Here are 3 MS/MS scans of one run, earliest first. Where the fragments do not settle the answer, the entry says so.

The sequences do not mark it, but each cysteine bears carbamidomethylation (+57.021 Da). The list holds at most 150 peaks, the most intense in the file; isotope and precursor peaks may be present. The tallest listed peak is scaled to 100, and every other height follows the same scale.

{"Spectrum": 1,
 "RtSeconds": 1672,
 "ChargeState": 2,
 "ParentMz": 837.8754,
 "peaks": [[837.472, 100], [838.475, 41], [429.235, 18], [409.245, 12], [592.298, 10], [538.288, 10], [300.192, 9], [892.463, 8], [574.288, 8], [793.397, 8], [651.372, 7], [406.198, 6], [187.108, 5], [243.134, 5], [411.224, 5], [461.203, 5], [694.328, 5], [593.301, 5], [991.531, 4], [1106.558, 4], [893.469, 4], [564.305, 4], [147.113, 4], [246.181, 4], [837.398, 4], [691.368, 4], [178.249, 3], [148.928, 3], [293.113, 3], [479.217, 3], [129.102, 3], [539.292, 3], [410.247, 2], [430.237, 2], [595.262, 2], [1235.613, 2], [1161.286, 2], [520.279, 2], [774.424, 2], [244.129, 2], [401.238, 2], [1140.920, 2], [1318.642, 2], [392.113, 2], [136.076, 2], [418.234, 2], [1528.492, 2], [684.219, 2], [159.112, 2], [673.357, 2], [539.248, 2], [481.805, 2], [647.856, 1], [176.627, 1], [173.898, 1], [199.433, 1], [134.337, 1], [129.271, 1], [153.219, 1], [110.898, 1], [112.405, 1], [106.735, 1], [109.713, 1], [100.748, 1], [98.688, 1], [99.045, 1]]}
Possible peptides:
  YEM(ox)EDVVVVD(-h2o)DHAR (prob. 0.45)
  YEM(ox)EDVVVVDD(-h2o)HAR (prob. 0.45)
Organism: Prevotella intermedia
Marked peaks, taking the likeliest candidate: 136.08 = immonium Y, 293.11 = b2, 595.26 = y5, 684.22 = b5, 694.33 = y6, 793.40 = y7, 892.46 = y8, 893.47 = y8 13C, 991.53 = y9, 1106.56 = y10, 1235.61 = y11, 1318.64 = y12-CH4SO

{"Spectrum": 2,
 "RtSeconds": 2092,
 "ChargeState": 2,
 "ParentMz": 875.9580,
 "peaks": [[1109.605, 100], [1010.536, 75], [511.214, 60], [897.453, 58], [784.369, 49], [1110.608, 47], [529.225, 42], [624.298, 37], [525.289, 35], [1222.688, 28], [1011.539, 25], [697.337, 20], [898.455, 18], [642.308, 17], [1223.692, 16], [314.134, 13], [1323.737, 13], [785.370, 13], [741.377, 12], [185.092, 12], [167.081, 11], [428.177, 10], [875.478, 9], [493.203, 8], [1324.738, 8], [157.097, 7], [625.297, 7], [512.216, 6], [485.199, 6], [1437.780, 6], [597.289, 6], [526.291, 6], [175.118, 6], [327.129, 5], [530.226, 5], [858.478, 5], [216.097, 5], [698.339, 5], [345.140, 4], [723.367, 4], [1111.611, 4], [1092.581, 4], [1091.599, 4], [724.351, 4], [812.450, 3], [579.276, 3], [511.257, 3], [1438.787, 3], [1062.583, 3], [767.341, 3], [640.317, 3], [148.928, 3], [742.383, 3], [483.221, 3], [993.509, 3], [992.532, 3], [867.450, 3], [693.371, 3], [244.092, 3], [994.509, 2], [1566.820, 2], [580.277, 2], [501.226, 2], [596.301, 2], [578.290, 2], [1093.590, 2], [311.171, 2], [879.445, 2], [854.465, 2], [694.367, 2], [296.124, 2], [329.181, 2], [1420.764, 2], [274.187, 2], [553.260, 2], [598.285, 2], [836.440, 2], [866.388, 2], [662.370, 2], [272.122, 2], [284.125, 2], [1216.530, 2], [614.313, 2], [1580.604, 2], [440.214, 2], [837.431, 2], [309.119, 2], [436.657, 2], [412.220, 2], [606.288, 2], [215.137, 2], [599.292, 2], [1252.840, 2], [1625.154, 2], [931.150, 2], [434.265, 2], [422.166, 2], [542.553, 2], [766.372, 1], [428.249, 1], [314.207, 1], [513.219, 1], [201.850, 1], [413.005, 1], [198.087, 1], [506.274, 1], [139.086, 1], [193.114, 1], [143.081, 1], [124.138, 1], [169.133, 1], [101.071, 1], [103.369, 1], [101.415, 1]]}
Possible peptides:
  (ac)-AAENTIVIISGDHNVR (prob. 0.85)
Bonds covered: 13 of 15
Marked peaks: 157.10 = a2, 167.08 = b2-H2O, 175.12 = y1, 185.09 = b2, 198.09 = NT-H2O internal, 215.14 = TI internal, 216.10 = NT internal, 244.09 = EN internal, 274.19 = y2, 296.12 = b3-H2O, 311.17 = NTI-H2O internal, 314.13 = b3, 314.21 = TIV internal, 327.13 = ENT-H2O internal, 329.18 = NTI internal, 345.14 = ENT internal, 428.18 = b4, 428.25 = NTIV internal, 501.23 = a5, 511.21 = b5-H2O, 512.22 = b5-H2O 13C, 513.22 = b5-H2O 13C2, 525.29 = y4, 526.29 = y4 13C, 529.23 = b5, 530.23 = b5 13C, 614.31 = a6, 624.30 = b6-H2O, 625.30 = b6-H2O 13C, 640.32 = y5, 642.31 = b6, 662.37 = y12^2+, 697.34 = y6, 698.34 = y6 13C, 723.37 = b7-H2O, 724.35 = b7-NH3, 741.38 = b7, 742.38 = b7 13C, 767.34 = y7-NH3, 784.37 = y7, 785.37 = y7 13C, 837.43 = b8-NH3, 854.47 = b8, 867.45 = precursor-NH3^2+, 879.45 = y8-H2O, 897.45 = y8, 898.46 = y8 13C, 992.53 = y9-H2O, 993.51 = y9-NH3, 994.51 = y9-NH3 13C, 1010.54 = y9, 1011.54 = y9 13C, 1091.60 = y10-H2O, 1092.58 = y10-NH3, 1093.59 = y10-NH3 13C, 1109.61 = y10, 1110.61 = y10 13C, 1111.61 = y10 13C2, 1222.69 = y11, 1223.69 = y11 13C, 1323.74 = y12, 1324.74 = y12 13C, 1420.76 = y13-NH3, 1437.78 = y13, 1438.79 = y13 13C, 1566.82 = y14

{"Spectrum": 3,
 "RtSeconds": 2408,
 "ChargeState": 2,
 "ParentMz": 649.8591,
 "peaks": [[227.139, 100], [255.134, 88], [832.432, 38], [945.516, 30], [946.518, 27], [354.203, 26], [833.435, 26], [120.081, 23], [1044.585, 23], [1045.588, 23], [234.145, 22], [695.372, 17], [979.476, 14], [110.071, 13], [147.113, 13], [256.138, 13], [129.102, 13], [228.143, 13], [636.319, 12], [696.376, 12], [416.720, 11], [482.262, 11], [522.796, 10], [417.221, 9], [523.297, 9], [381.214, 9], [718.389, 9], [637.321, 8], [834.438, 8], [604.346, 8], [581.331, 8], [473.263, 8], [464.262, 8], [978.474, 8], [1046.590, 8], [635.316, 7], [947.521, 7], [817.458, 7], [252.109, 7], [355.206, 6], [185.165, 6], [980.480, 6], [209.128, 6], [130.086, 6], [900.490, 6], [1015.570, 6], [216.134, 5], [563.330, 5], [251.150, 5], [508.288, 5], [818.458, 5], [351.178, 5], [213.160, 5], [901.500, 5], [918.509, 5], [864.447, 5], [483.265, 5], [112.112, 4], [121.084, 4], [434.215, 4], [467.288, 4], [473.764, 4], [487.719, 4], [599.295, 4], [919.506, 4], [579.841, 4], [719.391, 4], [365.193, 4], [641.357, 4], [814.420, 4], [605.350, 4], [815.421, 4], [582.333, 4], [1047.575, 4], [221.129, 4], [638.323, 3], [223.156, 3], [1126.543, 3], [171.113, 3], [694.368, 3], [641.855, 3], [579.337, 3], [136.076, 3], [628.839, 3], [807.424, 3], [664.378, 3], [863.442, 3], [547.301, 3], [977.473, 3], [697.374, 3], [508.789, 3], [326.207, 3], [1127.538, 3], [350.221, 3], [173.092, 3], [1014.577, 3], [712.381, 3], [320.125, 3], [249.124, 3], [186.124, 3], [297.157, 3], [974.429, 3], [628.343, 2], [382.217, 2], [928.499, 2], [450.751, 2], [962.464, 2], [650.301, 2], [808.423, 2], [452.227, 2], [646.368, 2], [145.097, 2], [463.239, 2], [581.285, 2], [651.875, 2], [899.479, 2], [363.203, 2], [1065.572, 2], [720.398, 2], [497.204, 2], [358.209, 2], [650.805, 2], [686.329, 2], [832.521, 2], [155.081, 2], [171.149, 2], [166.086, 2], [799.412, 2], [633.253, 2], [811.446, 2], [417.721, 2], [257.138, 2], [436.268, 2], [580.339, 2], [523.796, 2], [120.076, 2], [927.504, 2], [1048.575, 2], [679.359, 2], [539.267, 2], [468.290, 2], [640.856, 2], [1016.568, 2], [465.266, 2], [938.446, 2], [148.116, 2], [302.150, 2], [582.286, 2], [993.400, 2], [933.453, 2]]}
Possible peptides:
  (+26)-DIVLHNVTFSK (prob. 0.85)
Bonds covered: 10 of 10
Marked peaks: 110.07 = immonium H, 120.08 = immonium F, 121.08 = immonium F 13C, 129.10 = y1-H2O, 130.09 = y1-NH3, 147.11 = y1, 148.12 = y1 13C, 185.17 = IV-CO internal, 213.16 = IV internal, 216.13 = y2-H2O, 221.13 = TF-CO internal, 223.16 = LH-CO internal, 227.14 = a2, 228.14 = a2 13C, 234.15 = y2, 249.12 = TF internal, 251.15 = LH internal, 252.11 = HN internal, 255.13 = b2, 256.14 = b2 13C, 257.14 = b2 13C2, 326.21 = a3, 350.22 = VLH internal, 351.18 = HNV internal, 354.20 = b3, 355.21 = b3 13C, 363.20 = y3-H2O, 365.19 = LHN internal, 381.21 = y3, 382.22 = y3 13C, 416.72 = y7^2+, 417.22 = y7^2+ 13C, 417.72 = y7^2+ 13C2, 450.75 = b8-H2O^2+, 452.23 = HNVT internal, 464.26 = y8-H2O^2+, 467.29 = b4, 468.29 = b4 13C, 473.26 = y8^2+, 473.76 = y8^2+ 13C, 482.26 = y4, 483.27 = y4 13C, 522.80 = y9^2+, 523.30 = y9^2+ 13C, 523.80 = y9^2+ 13C2, 579.34 = y10^2+, 579.84 = y10^2+ 13C, 580.34 = y10^2+ 13C2, 581.33 = y5, 582.33 = y5 13C, 604.35 = b5, 605.35 = b5 13C, 640.86 = precursor-H2O^2+, 695.37 = y6, 696.38 = y6 13C, 697.37 = y6 13C2, 718.39 = b6, 719.39 = b6 13C, 720.40 = b6 13C2, 814.42 = y7-H2O, 815.42 = y7-H2O 13C, 817.46 = b7, 818.46 = b7 13C, 832.43 = y7, 833.44 = y7 13C, 834.44 = y7 13C2, 900.49 = b8-H2O, 901.50 = b8-H2O 13C, 918.51 = b8, 919.51 = b8 13C, 927.50 = y8-H2O, 945.52 = y8, 946.52 = y8 13C, 947.52 = y8 13C2, 1044.59 = y9, 1045.59 = y9 13C, 1046.59 = y9 13C2, 1065.57 = b9

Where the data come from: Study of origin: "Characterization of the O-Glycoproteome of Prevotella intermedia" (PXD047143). Sample source (organism): Prevotella intermedia ATCC 25611 = DSM 20706. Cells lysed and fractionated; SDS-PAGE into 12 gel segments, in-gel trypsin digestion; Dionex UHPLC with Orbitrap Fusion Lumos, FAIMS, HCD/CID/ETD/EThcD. Sample details: strain: ATCC 25611. Digestion: trypsin. Spectrometer: Orbitrap Fusion Lumos.